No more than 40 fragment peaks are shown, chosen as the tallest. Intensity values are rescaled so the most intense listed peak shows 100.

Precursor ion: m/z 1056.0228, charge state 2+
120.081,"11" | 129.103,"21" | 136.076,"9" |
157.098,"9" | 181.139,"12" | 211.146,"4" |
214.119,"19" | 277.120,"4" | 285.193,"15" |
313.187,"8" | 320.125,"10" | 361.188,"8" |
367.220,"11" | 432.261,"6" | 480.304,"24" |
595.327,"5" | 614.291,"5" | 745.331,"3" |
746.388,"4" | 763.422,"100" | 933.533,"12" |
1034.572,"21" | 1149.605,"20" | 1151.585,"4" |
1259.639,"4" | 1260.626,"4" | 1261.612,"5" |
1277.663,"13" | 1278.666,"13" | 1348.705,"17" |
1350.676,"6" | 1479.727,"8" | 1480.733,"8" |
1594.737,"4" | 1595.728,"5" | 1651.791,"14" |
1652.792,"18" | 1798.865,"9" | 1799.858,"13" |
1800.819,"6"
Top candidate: GVGVFGDMAQDTGIPADIWR[+6.0201] (0.99)
Modifications: a heavy SILAC label on R20
Molecular formula: C87[13C]6H141N25O29S
Calculated monoisotopic mass: 2110.0249 Da
Matched intensity: 90%
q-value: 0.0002
Protein: Methionine--tRNA ligase, cytoplasmic (MARS1, P56192)
Location: 599-618
Observed mass: 2110.031 Da
Order taken from the database: G1-V2, G6-D7, G13-I14, P15-A16
Fragment annotation: 120.081: imm. F, 129.103: a2, 157.098: b2, 181.139: y1, 211.146: internal IP, 214.119: b3, 285.193: a4, 313.187: b4, 320.125: internal FGD, 361.188: internal GVFG, 367.220: y2, 480.304: y3, 595.327: y4, 614.291: b7-H2O, 745.331: b8-H2O, 746.388: y6-NH3, 763.422: y6, 933.533: y8, 1034.572: y9, 1149.605: y10, 1259.639: y11-H2O, 1260.626: y11-NH3, 1277.663: y11, 1278.666: y11 isotope, 1348.705: y12, 1479.727: y13, 1480.733: y13 isotope, 1651.791: y15, 1652.792: y15 isotope, 1798.865: y16, 1799.858: y16 isotope

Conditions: Sample source (organism): Homo sapiens. Quantitative proteomic characterization of stomach (gastric) cancer cell lines using a SILAC-labelled reference proteome as an internal standard. Several gastric cancer cell lines (SNU-1, SNU-5, SNU-16, MKN-45, MKN-74) were analysed with replicates and peptide fractionation. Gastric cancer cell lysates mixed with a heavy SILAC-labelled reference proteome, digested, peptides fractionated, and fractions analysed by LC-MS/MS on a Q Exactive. Sample details: strain: SNU-16; material: cells; health: stomach cancer; fraction: fraction 6. Proteins were proteolysed with trypsin. Run on Q Exactive, fragmented with HCD.